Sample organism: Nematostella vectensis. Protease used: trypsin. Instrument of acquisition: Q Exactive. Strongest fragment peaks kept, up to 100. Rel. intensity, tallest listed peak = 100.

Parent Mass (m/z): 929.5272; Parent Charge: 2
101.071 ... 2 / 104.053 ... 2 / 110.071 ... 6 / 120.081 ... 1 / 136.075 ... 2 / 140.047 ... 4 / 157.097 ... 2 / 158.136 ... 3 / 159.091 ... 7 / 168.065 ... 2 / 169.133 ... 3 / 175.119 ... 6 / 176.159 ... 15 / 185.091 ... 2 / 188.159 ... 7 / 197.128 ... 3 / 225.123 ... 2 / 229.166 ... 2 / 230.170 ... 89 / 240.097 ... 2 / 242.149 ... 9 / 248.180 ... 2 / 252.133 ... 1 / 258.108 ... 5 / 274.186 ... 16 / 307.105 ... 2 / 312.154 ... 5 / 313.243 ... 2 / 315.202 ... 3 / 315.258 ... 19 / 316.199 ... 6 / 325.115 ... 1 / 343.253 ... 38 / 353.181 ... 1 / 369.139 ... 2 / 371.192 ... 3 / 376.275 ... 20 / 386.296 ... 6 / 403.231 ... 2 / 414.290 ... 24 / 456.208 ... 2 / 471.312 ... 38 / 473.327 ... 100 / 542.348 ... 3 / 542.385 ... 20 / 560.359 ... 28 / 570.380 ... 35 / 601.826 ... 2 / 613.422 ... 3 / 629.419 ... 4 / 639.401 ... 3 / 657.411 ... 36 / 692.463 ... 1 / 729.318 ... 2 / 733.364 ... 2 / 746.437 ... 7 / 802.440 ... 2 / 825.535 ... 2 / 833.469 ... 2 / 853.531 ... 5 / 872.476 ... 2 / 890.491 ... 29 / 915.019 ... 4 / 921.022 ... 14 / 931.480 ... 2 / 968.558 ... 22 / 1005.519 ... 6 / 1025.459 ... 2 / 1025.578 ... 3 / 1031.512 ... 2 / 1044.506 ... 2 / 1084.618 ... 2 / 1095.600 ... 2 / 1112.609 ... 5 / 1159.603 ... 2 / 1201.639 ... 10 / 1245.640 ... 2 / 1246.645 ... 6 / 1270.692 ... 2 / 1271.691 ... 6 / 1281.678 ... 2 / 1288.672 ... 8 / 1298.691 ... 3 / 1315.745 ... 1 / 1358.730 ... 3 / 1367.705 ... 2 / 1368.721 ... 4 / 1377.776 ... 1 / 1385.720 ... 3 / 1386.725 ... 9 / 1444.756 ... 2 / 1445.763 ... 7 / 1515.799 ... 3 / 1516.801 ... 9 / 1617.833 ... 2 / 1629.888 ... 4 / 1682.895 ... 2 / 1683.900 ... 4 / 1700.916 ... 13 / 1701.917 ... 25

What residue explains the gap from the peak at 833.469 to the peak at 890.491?
The residue mass of glycine (G) is 57.021, which matches the gap of 57.022.

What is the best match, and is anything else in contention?
(tmt)-LAGVSPVDGSWSPK(tmt) [0.99]

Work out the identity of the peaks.
int GV: 157.097
immonium W: 159.091
int PV-CO: 169.133
int SP: 185.091
int PV: 197.128
whole tag: 230.170
int PVD: 312.154
a1: 315.258
b1: 343.253
y1: 376.275
a2: 386.296
b2: 414.290
int PVDGS: 456.208
b3: 471.312
y2: 473.327
y3-H2O: 542.348
a4: 542.385
y3: 560.359
b4: 570.380
a5: 629.419
b5-H2O: 639.401
b5: 657.411
y4: 746.437
a7: 825.535
y5: 833.469
b7: 853.531
y6-H2O: 872.476
y6: 890.491
b8: 968.558
y7: 1005.519
b9: 1025.578
a10: 1084.618
b10: 1112.609
y9: 1201.639
a11: 1270.692
y10: 1288.672
b11: 1298.691
b12-H2O: 1367.705
b12: 1385.720
y12: 1444.756
y13: 1515.799

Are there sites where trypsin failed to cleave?
No missed cleavages.

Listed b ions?
b1, b2, b3, b4, b5, b7, b8, b9, b10, b11 and b12.